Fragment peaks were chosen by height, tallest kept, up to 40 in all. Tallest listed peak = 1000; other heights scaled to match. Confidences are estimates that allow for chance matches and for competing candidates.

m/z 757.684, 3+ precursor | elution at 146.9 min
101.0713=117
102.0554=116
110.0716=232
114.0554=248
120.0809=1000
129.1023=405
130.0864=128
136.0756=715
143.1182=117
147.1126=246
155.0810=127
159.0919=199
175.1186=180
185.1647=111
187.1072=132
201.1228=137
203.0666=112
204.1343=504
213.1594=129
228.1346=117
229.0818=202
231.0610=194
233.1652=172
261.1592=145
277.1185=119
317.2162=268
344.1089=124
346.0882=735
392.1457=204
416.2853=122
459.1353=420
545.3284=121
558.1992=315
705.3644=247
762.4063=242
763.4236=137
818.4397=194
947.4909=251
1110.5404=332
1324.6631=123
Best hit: [+42.0106]-ADDDVLFEDVYELC[+57.0215]EVIGK (firm)
PTMs: acetylation on the N-terminus and carbamidomethylation on C14; Chemical formula: C100H151N21O37S; Monoisotopic mass: 2270.0300 Da; Share of listed intensity explained: 84%; Bond coverage: 15 of 18; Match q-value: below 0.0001; Organism: Mus musculus; Measured neutral mass: 2270.030 Da; Residues the ladder does not order: L6-E8, D9-V10
Fragment ions:
ion	m/z
Imm-E	102.06
b1	114.06
Imm-F	120.08
y1-H2O	129.10
y1-NH3	130.09
Imm-Y	136.08
y1	147.11
VL-CO internal	185.16
y2-NH3	187.11
DD-CO internal	203.07
y2	204.13
VL internal	213.16
b2	229.08
DD internal	231.06
LF-CO internal	233.17
LF internal	261.16
FE internal	277.12
y3	317.22
b3	344.11
DDD internal	346.09
FED internal	392.15
y4	416.29
b4	459.14
y5	545.33
b5	558.20
y6	705.36
y7	818.44
y8	947.49
y9	1110.54
y11	1324.66

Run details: The sample material stems from Mus musculus. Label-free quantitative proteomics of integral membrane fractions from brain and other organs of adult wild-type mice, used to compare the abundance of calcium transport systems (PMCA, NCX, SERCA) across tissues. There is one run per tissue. Conditions of this sample: genotype: wild type; material: kidney; extract: integral membrane fraction (carbonate-extracted); time: adult. The protein sample was treated with trypsin for digestion.